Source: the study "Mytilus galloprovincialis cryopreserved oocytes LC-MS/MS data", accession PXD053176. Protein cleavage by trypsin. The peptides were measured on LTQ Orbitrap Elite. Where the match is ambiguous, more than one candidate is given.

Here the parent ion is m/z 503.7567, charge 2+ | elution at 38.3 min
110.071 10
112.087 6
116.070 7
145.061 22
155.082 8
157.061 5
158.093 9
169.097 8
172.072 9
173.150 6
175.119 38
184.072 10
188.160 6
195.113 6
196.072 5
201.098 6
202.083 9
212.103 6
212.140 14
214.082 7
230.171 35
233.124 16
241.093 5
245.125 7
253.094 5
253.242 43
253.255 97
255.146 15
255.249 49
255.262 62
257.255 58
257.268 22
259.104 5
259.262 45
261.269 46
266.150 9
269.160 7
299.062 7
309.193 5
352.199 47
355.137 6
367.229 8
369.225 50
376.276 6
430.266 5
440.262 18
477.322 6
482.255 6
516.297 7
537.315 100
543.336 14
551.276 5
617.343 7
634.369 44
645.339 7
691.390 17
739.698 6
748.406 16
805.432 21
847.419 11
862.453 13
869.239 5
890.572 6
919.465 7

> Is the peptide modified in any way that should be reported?
No reportable modification.

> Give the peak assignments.
y_1+ +R 175.119; y_3+ +PP 369.225; y_4+ +A 440.262; y_5+ +P 537.315; y_6+ +P 634.369; y_7+ +G 691.390; y_8+ +G 748.406; y_9+ +G 805.432; y_10+ +G 862.453; b_2+ +SG 145.061; b_3+ +G 202.083; b_4+ +G 259.104; y_1-NH3+ 158.093; y_2-NH3+ 255.146; y_3-NH3+ 352.199; y_6-NH3+ 617.343; b_3-H2O+ 184.072; b_4-H2O+ 241.093; b_6-H2O+ 355.137; internal-GGG 172.072; internal-GGP 212.103; internal-PPA 266.150; R-NH3 immonium 112.087

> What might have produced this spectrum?
SGGGGGPPAPPR
Estimated probability: 99%
Alternative assignments: -

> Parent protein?
Selenoprotein K (MGAL_10B000665, A0A8B6CWR7), residues 59 to 70.